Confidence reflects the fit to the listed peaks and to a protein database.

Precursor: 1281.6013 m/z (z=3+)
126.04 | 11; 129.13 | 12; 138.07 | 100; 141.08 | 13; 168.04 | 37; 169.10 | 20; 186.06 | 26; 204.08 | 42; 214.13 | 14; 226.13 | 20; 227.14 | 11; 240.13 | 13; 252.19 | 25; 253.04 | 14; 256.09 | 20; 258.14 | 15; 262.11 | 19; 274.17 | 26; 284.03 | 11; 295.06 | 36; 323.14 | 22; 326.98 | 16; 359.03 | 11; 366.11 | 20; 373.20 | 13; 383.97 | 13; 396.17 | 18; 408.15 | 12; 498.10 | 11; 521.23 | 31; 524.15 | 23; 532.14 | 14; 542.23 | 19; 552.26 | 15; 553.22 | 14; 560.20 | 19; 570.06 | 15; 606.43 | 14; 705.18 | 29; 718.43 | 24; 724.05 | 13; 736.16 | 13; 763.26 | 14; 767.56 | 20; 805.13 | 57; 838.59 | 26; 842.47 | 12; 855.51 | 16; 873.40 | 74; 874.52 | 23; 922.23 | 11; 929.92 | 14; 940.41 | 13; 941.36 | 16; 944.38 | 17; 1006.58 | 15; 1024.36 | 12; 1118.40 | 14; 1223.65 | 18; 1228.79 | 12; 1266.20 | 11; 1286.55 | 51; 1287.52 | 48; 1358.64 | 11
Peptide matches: not identified

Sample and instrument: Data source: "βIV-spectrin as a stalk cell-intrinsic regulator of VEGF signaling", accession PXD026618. Biological source: Mus musculus. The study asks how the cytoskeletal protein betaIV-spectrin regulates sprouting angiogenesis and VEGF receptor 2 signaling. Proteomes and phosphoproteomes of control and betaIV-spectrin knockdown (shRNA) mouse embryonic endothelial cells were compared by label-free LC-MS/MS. Recorded for this sample: material: endothelial cells; extract: phosphopeptide enrichment, Fe-NTA. Instrument for these spectra: Orbitrap Fusion Lumos. Fragment masses are of low resolution, good to about 0.5 m/z.